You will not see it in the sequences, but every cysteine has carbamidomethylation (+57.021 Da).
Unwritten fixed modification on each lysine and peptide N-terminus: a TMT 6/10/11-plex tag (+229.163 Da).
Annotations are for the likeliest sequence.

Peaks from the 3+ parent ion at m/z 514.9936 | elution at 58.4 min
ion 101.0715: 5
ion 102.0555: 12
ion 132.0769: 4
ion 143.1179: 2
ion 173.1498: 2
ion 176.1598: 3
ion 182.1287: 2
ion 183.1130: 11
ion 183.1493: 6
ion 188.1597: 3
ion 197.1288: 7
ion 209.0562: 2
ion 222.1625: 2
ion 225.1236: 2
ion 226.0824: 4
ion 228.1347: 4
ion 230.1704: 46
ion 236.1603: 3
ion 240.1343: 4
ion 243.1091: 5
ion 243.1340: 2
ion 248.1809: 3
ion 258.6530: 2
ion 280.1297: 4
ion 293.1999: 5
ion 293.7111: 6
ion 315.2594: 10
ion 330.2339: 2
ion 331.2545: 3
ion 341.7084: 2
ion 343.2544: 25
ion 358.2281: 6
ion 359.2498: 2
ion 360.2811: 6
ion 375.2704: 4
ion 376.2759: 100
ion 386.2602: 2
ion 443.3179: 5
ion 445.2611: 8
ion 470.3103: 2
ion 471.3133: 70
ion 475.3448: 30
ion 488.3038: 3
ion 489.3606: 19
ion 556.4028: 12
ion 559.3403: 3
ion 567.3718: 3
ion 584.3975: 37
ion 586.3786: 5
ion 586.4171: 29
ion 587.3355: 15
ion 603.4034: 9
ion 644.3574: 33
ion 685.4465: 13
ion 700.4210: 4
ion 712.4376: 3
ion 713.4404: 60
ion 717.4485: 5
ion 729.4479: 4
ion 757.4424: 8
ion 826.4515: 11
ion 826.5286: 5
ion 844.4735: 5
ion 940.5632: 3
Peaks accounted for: 376.2759: y1+; 489.3606: y2+; 586.4171: y3+; 293.7111: y3++; 358.2281: b1+; 445.2611: b2+; 587.3355: b4+; 644.3574: b5+; 757.4424: b6+; 844.4735: b7+; 359.2498: y1-NH3+; 470.3103: y7-NH3++; 330.2339: a1+; 488.3038: a3+; 559.3403: a4+; 729.4479: a6+; 101.0715: immonium Q; 230.1704: intact tag
Interpretation: QSAAGLSLPLK
Confidence: high
Mods: only the fixed ones
Chemical formula: C64[13C]8H125N15[15N]2O19
Calculated mass: 1541.9547 Da
Precursor error: +2.8 ppm
Backbone bonds with an ion: 9 of 10
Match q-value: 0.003
Precursor neutral mass: 1541.959 Da
Residues the ladder does not order: none

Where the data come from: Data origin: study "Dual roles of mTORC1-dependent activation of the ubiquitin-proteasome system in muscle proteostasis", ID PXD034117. Species: Mus musculus. Conditions of this sample: material: skeletal muscle. enzyme=trypsin. The mass spectrometer used for acquisition was Q Exactive HF.